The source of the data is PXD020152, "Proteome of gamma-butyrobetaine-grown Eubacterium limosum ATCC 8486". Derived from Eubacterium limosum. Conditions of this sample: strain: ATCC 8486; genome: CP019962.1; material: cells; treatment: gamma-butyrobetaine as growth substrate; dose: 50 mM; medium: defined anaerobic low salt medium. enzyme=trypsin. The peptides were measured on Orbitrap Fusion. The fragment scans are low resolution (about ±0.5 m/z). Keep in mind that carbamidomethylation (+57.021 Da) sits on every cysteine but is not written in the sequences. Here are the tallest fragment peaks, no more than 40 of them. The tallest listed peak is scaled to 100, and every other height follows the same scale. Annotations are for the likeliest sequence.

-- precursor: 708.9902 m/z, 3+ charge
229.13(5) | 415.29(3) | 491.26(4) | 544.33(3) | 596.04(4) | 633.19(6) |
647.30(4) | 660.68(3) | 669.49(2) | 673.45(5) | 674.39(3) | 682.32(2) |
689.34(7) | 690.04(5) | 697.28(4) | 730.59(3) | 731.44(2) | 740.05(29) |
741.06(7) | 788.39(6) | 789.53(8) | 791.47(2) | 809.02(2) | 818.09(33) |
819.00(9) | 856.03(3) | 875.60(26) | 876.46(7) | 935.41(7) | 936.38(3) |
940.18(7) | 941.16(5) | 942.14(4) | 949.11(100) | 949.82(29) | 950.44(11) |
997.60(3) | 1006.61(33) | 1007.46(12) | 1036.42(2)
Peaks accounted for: 229.13: b2, 415.29: y4, 491.26: b4, 544.33: y5, 596.04: b11++, 647.30: b6, 669.49: b12++, 673.45: y6, 674.39: y6 M+1, 689.34: y12++, 740.05: y13++, 788.39: y7, 789.53: y14++, 791.47: b14++, 818.09: y15++, 856.03: b15++, 875.60: y16++ or b16-H2O++, 935.41: y8, 936.38: y8 M+1, 949.11: y17++, 1006.61: y18++, 1036.42: y9
Possible sequences:
1. IDFDGVTGHFTFDEEGNPK, almost certain
Modifications: none
Calculated monoisotopic mass: 2123.9436 Da
Precursor error: +2.4 ppm
Order not shown by the fragments: F3-D4, G8-F10, G16-K19